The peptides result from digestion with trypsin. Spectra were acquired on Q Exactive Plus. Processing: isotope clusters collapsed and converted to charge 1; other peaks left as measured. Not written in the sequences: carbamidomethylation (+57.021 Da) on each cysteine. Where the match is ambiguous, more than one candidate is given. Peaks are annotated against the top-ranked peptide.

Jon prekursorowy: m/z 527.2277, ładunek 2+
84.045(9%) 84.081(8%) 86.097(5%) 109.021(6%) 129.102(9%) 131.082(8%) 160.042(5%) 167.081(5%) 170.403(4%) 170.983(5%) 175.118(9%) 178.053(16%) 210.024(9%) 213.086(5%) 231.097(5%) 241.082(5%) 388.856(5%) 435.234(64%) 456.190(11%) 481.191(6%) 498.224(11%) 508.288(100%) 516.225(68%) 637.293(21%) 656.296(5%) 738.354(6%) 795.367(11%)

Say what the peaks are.
| m/z | ion |
|---|---|
| 175.118 | y1 +R |
| 435.234 | y3 +PY |
| 637.293 | y5 +SD |
| 738.354 | y6 +T |
| 795.367 | y7 +G |
| 241.082 | b2-H2O |
| 231.097 | a2 |
| 84.045 | imm E-H2O |

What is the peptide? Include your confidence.
EEGTSDPYR
Conf.: 99%

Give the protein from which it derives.
T9SS type B sorting domain-containing protein (Fjoh_4934, A5FA40), residues 167 to 175.

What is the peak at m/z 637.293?
That's y5 at m/z 637.293, in other words the last 5 residues (SDPYR), charge 1+.

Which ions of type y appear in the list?
y1, y3, y5, y6 and y7.

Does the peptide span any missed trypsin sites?
Missed sites: 0.